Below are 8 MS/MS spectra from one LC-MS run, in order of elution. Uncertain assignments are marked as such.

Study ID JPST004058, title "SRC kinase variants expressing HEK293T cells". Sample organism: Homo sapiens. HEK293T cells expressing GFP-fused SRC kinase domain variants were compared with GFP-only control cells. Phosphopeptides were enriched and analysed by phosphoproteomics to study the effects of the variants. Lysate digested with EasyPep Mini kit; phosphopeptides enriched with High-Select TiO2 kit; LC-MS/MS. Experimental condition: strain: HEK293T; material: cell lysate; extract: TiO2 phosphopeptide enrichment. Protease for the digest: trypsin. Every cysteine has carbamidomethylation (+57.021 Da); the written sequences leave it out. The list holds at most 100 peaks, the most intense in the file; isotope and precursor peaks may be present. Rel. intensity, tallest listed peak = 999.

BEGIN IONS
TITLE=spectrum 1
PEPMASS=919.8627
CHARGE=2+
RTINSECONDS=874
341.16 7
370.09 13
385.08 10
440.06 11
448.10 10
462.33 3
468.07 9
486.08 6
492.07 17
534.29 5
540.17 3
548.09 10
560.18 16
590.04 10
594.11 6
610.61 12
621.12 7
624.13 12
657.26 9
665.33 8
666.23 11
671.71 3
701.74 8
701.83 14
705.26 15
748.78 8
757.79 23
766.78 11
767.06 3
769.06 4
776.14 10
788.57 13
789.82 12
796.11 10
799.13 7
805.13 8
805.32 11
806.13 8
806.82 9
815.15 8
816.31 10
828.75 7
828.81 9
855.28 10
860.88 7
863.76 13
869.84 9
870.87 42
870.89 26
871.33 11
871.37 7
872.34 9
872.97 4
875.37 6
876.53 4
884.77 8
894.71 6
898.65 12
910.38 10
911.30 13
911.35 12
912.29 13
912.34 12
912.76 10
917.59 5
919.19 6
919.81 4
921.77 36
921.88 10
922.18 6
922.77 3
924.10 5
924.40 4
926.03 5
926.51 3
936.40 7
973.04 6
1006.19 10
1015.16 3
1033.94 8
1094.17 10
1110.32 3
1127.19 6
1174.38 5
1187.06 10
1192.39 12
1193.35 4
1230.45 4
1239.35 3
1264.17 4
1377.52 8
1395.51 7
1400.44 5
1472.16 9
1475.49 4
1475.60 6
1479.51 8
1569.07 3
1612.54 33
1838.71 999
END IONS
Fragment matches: 805.32 y7; 1174.38 y10; 1475.49 y13; 1612.54 y14; 665.33 b6; 1400.44 y12-H2O; 1377.52 y13-H3PO4; 757.79 y14-H3PO4++; 936.40 b9-H3PO4; 666.23 b12-H2O++; 870.87 precursor-H3PO4++; 911.35 precursor-NH3++; 1838.71 precursor; 871.37 precursor-H3PO4++ 13C
Interpretation: LIHGEDS[Phospho]DSEGEEEGR
Estimated probability: 0.35
Competing matches: LIHGEDSDS[Phospho]EGEEEGR [0.25]
The fragments leave the site open.

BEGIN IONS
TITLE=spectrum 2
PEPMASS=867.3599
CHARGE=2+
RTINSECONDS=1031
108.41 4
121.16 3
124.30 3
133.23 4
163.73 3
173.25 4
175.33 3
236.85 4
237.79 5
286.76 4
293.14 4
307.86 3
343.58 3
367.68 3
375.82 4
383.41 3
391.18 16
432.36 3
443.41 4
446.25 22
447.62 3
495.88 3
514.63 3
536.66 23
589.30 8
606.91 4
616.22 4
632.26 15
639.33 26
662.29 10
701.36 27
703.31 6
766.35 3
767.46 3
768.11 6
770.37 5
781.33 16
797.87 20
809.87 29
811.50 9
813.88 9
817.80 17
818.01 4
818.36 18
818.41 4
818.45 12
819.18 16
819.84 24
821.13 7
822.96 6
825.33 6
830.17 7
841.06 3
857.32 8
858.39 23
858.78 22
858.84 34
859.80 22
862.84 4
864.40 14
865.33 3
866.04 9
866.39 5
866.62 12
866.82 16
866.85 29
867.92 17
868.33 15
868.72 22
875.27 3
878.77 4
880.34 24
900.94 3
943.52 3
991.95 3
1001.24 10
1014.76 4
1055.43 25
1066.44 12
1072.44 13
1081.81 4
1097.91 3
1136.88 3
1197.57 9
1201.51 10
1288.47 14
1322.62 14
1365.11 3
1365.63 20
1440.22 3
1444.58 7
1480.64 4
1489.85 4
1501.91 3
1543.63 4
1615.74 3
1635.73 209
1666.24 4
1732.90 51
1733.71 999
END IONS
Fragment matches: 446.25 y3; 1072.44 y8; 662.29 b5; 1288.47 b10; 1444.58 b11; 703.31 y5-H2O; 818.36 precursor-H3PO4++; 858.84 precursor-NH3++; 1733.71 precursor
Interpretation: FRDQDLAS[Phospho]CDRDR
Estimated probability: 0.60
Competing matches: none

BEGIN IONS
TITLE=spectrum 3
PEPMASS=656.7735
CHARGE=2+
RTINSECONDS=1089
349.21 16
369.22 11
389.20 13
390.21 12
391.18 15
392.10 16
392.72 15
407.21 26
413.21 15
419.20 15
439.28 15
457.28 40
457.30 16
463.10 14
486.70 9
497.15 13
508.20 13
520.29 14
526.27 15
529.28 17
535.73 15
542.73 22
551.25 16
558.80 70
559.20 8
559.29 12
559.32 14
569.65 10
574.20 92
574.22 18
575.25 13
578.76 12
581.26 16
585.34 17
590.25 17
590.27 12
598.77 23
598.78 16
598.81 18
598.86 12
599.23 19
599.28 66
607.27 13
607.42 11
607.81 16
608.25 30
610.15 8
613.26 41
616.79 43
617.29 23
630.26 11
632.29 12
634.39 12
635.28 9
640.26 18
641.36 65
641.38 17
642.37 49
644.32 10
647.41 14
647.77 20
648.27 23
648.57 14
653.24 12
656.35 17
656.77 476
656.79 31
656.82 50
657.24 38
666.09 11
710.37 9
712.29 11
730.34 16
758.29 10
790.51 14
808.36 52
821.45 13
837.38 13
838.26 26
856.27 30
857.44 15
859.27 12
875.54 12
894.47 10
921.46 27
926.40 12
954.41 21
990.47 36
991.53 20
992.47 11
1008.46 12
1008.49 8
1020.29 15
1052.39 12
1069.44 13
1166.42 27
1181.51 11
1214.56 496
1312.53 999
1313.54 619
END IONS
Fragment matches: 457.28 y4; 641.36 y6; 808.36 y7; 921.46 y8; 1008.46 y9; 392.10 b3; 856.27 b7; 1052.39 b9; 1166.42 b10; 710.37 y7-H3PO4; 990.47 y9-H2O; 407.21 b4-H3PO4; 574.20 b5-H3PO4; 758.29 b7-H3PO4; 838.26 b7-H2O; 954.41 b9-H3PO4; 647.77 precursor-H2O++; 648.27 precursor-NH3++; 656.77 precursor++; 1312.53 precursor; 1313.54 precursor 13C
Interpretation: S[Phospho]HSLS[Phospho]PSPVNK
Estimated probability: 0.65
Competing matches: SHS[Phospho]LS[Phospho]PSPVNK [0.35]
The fragments leave the site open.
Source protein: Centrosomal protein of 95 kDa (CEP95, Q96GE4) | Residues: 447-457

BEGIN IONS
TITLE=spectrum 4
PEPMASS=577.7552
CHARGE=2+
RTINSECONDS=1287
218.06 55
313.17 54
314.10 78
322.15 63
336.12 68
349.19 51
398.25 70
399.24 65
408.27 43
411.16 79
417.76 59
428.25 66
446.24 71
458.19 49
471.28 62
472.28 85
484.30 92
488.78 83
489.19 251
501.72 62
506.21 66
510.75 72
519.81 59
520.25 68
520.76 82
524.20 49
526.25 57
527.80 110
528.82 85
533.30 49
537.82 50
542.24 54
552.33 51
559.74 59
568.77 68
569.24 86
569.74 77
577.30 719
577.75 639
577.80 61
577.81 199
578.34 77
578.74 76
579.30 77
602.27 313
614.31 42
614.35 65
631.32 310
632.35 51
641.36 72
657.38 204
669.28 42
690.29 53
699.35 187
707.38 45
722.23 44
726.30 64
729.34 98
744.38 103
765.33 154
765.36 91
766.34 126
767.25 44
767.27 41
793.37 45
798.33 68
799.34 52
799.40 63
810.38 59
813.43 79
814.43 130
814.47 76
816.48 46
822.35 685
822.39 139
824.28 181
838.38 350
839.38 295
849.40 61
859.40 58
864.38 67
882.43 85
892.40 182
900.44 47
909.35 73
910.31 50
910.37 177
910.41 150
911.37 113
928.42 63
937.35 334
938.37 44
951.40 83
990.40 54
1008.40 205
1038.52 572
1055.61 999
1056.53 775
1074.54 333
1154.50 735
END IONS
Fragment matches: 744.38 y6; 767.25 b5; 824.28 b6; 937.35 b7; 1008.40 b8; 900.44 y8-H3PO4; 313.17 b3-H3PO4; 506.21 b4-H2O; 669.28 b5-H3PO4; 726.30 b6-H3PO4; 910.41 b8-H3PO4; 990.40 b8-H2O; 569.24 precursor-NH3++; 1154.50 precursor; 569.74 precursor-NH3++ 13C
Interpretation: RSS[Phospho]LY[Phospho]GIAK
Estimated probability: 0.50
Competing matches: RS[Phospho]SLY[Phospho]GIAK [0.40]
The fragments leave the site open.
Source protein: DENN domain-containing protein 4C (DENND4C, Q5VZ89) | Residues: 1182-1190

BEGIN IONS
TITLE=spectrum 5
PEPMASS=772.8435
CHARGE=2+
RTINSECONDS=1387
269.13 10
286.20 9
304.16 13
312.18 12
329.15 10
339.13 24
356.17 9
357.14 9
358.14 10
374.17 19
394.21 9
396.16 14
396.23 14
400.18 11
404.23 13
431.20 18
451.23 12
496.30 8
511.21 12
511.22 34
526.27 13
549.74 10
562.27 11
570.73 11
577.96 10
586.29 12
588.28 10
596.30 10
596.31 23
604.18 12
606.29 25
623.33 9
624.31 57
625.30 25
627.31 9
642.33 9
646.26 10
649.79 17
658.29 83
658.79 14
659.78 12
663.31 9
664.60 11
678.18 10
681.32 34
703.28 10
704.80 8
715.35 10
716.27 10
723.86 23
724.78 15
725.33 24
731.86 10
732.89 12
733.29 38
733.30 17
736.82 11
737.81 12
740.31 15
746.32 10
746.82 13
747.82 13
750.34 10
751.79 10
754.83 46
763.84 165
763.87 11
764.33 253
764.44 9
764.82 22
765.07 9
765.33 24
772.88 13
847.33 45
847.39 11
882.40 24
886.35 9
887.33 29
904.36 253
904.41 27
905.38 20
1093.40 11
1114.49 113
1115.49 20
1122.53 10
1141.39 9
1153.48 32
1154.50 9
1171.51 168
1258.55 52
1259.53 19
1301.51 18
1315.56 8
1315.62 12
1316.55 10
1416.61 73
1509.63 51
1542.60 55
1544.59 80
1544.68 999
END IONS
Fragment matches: 304.16 y2; 646.26 y4; 733.30 y5; 847.33 y6; 904.36 y7; 1114.49 y9; 1171.51 y10; 1258.55 y11; 1315.56 y12; 658.29 y12++; 1416.61 y13; 374.17 b4; 716.27 y5-NH3; 886.35 y7-H2O; 887.33 y7-NH3; 1153.48 y10-H2O; 1154.50 y10-NH3; 269.13 b3-H2O; 357.14 b4-NH3; 511.22 b6-NH3; 624.31 b7-NH3; 681.32 b8-NH3; 882.40 b10-NH3; 723.86 precursor-H3PO4++; 763.84 precursor-H2O++; 764.33 precursor-NH3++; 1544.68 precursor; 658.79 y12++ 13C; 1115.49 y9 13C
Interpretation: QTGSGPLGNSY[Phospho]VER
Estimated probability: 0.99
Competing matches: none
Precursor error: +3.7 ppm | Source protein: Death domain-associated protein 6 (DAXX, Q9UER7) | Residues: 638-651

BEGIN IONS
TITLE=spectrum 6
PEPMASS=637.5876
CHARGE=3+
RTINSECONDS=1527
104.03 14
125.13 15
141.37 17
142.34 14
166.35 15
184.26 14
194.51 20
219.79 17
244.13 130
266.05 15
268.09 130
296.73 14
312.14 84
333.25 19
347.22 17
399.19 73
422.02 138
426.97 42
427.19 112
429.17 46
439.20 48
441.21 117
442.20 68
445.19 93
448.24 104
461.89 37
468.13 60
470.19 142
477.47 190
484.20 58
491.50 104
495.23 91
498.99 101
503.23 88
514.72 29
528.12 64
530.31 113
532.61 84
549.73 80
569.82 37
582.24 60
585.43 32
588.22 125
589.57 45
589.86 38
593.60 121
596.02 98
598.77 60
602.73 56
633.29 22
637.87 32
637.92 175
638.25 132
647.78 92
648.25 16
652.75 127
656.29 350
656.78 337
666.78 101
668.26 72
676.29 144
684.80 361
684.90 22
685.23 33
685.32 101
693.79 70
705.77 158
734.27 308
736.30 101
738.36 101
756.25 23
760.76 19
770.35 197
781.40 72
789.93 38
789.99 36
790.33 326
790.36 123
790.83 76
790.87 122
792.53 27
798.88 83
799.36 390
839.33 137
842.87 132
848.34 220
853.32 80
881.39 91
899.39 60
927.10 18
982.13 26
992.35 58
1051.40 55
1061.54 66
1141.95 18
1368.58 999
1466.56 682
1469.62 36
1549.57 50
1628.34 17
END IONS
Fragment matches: 633.29 y5; 770.35 y6; 899.39 y7; 514.72 y8++; 1466.56 y12; 790.33 y13++; 445.19 b4; 244.13 y2-NH3; 881.39 y7-H2O; 598.77 y10-H3PO4++; 656.29 y11-H3PO4++; 1368.58 y12-H3PO4; 684.80 y12-H3PO4++; 839.33 y14-NH3++; 427.19 b4-H2O; 484.20 b5-H2O; 790.83 y13++ 13C
Interpretation: ESDLGDVS[Phospho]EEHGEWNK
Estimated probability: 0.99
Competing matches: none
Precursor error: +2.2 ppm | Source protein: Centrosomal protein of 97 kDa (CEP97, Q8IW35) | Residues: 745-760

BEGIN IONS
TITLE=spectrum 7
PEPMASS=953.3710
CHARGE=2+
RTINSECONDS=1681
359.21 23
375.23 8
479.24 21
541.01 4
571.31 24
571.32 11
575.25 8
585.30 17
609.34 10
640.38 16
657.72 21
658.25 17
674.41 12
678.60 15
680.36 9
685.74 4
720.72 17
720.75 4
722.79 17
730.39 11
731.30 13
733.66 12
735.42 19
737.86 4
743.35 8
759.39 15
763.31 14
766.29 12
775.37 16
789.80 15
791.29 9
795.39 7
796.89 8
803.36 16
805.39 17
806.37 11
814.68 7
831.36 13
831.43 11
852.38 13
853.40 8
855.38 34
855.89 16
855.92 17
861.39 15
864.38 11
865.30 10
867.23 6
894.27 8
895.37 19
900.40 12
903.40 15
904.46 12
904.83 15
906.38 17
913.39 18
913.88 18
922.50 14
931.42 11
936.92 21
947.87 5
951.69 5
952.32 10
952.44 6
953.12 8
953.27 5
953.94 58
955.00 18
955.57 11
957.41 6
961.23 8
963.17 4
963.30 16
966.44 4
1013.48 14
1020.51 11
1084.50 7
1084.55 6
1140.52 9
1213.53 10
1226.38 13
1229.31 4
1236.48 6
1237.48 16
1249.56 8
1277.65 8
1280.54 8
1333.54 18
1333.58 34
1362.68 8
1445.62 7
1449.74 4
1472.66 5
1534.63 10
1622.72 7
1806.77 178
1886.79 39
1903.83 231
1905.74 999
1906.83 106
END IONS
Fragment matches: 375.23 y3; 680.36 y6; 795.39 y7; 1013.48 y9; 1084.50 y10; 1213.53 y11; 359.21 b3; 1226.38 b10; 963.30 b8-NH3; 1905.74 precursor
Interpretation: TRTS[Phospho]S[Phospho]EASMDAAYLDK
Estimated probability: 0.30
Competing matches: TRTSS[Phospho]EAS[Phospho]MDAAYLDK [0.10]; TRTS[Phospho]SEAS[Phospho]MDAAYLDK [0.10]; T[Phospho]RTSS[Phospho]EASMDAAYLDK [0.10]
The fragments leave the site open.

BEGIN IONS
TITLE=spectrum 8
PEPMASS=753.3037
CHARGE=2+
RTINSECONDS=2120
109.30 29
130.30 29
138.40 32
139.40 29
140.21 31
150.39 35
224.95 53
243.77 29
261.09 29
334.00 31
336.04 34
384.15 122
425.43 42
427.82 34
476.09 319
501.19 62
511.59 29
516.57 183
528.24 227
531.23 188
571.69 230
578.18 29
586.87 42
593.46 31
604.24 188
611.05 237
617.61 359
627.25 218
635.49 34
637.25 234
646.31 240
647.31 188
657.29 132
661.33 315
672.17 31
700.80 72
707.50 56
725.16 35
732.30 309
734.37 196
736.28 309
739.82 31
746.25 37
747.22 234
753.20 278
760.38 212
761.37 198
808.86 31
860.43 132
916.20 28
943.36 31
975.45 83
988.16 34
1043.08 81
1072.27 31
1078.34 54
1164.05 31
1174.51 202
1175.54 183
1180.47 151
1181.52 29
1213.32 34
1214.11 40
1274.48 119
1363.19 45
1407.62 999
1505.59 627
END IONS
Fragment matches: 646.31 y6; 860.43 y8; 975.45 y9; 747.22 b6; 1174.51 y11-NH3; 1505.59 precursor; 647.31 y6 13C
Interpretation: S[Phospho]FSEDTLMDGPAR
Estimated probability: 0.55
Competing matches: SFS[Phospho]EDTLMDGPAR [0.35]
The fragments leave the site open.
Source protein: SH2 domain-containing protein 3A (SH2D3A, Q9BRG2) | Residues: 123-135